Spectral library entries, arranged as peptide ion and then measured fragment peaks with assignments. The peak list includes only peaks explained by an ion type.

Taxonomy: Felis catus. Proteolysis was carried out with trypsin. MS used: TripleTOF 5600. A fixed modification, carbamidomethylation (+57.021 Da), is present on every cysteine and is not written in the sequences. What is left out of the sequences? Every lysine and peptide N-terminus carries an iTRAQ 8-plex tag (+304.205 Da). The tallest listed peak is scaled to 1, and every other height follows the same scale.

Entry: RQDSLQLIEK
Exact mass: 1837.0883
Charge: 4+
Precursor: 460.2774
# mass;Abund;ion
305.213;0.20;cleaved tag
443.755;0.04;b5-H2O 2+
451.320;0.37;y1
562.345;0.15;y2-H2O
580.357;0.40;y2
687.372;0.05;b3-NH3
704.401;0.38;b3
773.420;0.07;b4-H2O
791.437;0.06;b4
876.522;0.23;a5
904.517;0.29;b5
1004.583;0.27;a6
1032.575;1.00;b6
1145.661;0.12;b7
//
P(correct): 99%

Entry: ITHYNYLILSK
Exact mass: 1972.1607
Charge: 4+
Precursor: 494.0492
# mass;Abund;ion
110.072;0.74;Imm-H
136.077;0.72;Imm-Y
418.301;0.45;b1
451.322;1.00;y1
501.333;0.18;b2-H2O
519.350;0.32;b2
538.346;0.48;y2
628.427;0.10;a3
633.422;0.09;y3-H2O
638.399;0.11;b3-H2O
651.437;0.10;y3
656.410;0.47;b3
819.479;0.14;b4
933.513;0.85;b5
1096.585;0.58;b6
//
P(correct): 99%

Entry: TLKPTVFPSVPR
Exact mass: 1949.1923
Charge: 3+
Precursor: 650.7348
# mass;Abund;ion
175.122;0.19;y1
255.148;0.36;y2-NH3
272.172;0.20;y2
406.258;0.22;b1
501.325;0.08;b2-H2O
519.343;0.12;b2
538.304;0.12;y5-NH3
555.324;0.42;y5
702.396;0.20;y6
801.471;0.12;y7
902.527;0.14;y8
951.632;0.14;b3
981.565;0.10;y9-H2O
999.552;1.00;y9
1131.730;0.06;b5-H2O
1544.966;0.06;y11
//
P(correct): 99%

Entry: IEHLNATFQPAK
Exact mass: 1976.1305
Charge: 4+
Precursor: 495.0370
# mass;Abund;ion
110.073;0.82;Imm-H
305.211;0.34;cleaved tag
418.296;0.50;b1
451.315;0.84;y1
522.359;0.44;y2
547.329;1.00;b2
619.417;0.18;y3
656.400;0.24;a3
684.395;0.43;b3
797.490;0.18;b4
911.520;0.81;b5
1049.587;0.11;y7-NH3
1065.594;0.82;b7-H2O
//
P(correct): 99%